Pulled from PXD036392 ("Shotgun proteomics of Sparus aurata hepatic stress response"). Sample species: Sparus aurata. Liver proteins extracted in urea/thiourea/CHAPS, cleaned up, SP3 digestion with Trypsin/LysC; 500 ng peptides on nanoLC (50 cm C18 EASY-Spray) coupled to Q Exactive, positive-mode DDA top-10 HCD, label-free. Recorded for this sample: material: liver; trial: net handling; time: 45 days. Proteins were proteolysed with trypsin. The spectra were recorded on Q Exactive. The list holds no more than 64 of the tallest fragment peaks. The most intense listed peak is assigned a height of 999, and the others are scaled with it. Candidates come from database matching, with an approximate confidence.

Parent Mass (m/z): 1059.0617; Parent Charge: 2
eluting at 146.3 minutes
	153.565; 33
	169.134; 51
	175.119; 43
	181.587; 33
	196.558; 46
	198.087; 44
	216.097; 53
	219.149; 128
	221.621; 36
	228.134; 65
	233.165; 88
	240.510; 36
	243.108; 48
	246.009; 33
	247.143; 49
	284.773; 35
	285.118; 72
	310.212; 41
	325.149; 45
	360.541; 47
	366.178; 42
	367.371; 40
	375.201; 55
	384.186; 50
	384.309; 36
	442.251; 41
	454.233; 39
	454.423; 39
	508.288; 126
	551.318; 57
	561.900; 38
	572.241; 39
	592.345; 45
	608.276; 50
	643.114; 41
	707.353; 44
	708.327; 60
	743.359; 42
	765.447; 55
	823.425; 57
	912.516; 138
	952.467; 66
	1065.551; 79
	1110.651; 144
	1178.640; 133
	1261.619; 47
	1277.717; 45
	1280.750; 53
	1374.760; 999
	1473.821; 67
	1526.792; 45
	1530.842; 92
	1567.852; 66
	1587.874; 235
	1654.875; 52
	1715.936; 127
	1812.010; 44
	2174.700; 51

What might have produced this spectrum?
ASGSVQGGVPVLLELSDSVFR, confident, 99%

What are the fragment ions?
175.119  y1
508.288  y4
823.425  y7
952.467  y8
1065.551  y9
1178.640  y10
1277.717  y11
1374.760  y12
1473.821  y13
1530.842  y14
1587.874  y15
1715.936  y16
216.097  b3
743.359  b9
198.087  b3-H2O
285.118  b4-H2O
384.186  b5-H2O
219.149  int(VF-CO)
228.134  int(VQ)
243.108  int(QGG)
247.143  int(VF)
310.212  int(PVL)

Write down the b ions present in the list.
b3 and b9.